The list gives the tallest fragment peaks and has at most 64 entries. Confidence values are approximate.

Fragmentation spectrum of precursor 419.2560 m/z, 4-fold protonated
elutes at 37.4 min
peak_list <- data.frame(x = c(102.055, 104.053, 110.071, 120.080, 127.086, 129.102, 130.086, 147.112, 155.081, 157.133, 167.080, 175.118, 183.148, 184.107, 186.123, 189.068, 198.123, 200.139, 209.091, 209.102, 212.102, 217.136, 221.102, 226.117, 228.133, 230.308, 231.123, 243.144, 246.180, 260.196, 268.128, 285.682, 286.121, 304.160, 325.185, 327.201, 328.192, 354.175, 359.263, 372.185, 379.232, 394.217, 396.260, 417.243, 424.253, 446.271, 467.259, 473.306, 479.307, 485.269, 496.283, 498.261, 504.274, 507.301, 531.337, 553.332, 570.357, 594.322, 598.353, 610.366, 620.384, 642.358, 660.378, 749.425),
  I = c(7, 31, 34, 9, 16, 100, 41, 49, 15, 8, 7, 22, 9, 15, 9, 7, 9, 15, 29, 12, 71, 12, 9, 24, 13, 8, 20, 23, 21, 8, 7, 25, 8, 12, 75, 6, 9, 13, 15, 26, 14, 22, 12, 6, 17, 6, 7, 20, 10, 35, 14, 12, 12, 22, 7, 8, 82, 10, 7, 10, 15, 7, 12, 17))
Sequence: NKELIGKHAIPNLVK
Match confidence: 99%
Mods: none
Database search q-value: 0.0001
Measured neutral mass: 1672.995 Da
Order not fixed by the main ion series: N1-K2, H8-A9
Peak identities: y1 147.112 | y2 246.180 | y3 359.263 | y4 473.306 | y5 570.357 | y5++ 285.682 | y8++ 446.271 | b2 243.144 | b3 372.185 | b4 485.269 | b5 598.353 | b6++ 328.192 | b9++ 496.283 | y1-H2O 129.102 | y1-NH3 130.086 | y5-NH3 553.332 | b2-NH3 226.117 | b3-H2O 354.175 | b4-H2O 467.259 | int IPN 325.185 | int NLV 327.201 | int GKHA 394.217 | int PNLV 424.253 | imm. E 102.055 | imm. H 110.071

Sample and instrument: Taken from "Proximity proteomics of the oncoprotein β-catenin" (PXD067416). Taxon: Homo sapiens. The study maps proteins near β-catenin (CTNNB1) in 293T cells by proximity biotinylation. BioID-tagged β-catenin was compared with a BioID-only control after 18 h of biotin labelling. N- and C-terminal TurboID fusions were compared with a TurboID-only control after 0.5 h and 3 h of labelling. Sample conditions: strain: HEK293T; material: cells, streptavidin pull-down of biotinylated proteins; treatment: biotin; dose: 500 µM biotin; time: 3 h biotin labelling; medium: DMEM with 10% fetal bovine serum. Proteins were cut into peptides with trypsin. Mass spectrometer: LTQ Orbitrap Velos. Fragmentation method: HCD.